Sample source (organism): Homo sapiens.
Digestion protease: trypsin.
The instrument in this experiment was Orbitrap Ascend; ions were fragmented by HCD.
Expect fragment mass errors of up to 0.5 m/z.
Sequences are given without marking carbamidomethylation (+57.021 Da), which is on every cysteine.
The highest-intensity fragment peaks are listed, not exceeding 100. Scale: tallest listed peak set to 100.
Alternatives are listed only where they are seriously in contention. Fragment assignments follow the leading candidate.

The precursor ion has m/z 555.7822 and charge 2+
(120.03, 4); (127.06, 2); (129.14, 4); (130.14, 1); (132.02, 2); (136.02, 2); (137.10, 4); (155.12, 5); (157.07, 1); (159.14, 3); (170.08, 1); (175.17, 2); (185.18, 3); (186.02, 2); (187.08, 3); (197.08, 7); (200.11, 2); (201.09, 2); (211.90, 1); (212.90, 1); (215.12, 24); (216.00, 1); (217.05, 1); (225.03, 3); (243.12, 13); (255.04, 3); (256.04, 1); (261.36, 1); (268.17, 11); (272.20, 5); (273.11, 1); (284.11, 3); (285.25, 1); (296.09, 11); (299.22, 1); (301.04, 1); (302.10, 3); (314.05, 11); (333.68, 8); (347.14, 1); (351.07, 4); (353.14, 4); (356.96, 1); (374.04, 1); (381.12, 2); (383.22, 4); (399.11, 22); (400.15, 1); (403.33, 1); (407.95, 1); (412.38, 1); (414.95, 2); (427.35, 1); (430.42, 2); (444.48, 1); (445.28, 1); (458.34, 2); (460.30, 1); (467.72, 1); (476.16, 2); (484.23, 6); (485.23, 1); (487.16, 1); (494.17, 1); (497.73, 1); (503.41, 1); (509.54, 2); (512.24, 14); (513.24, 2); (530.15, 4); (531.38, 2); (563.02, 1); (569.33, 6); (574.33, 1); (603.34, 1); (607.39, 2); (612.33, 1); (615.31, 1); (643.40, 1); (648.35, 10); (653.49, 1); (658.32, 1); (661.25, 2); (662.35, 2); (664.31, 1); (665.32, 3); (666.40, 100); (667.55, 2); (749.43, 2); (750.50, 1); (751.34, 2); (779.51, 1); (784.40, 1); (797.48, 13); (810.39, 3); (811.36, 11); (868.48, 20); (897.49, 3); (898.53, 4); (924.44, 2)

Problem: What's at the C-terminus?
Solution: Lysine (K)

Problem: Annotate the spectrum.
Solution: 137.10 y1-H2O; 155.12 y1; 215.12 a2; 225.03 b2-H2O; 243.12 b2; 268.17 y2; 296.09 b3-H2O; 314.05 b3; 333.68 y6 2+; 383.22 y3; 399.11 y7 2+; 512.24 y4; 513.24 y4 M+1; 569.33 y5; 648.35 y6-H2O; 666.40 y6; 667.55 y6 M+1; 797.48 y7; 868.48 y8

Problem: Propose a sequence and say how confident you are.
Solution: ELAMPGEDLK[+8.0142] (99%)

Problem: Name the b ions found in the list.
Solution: b2 and b3.

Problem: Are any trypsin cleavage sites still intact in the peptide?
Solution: Missed sites: 0.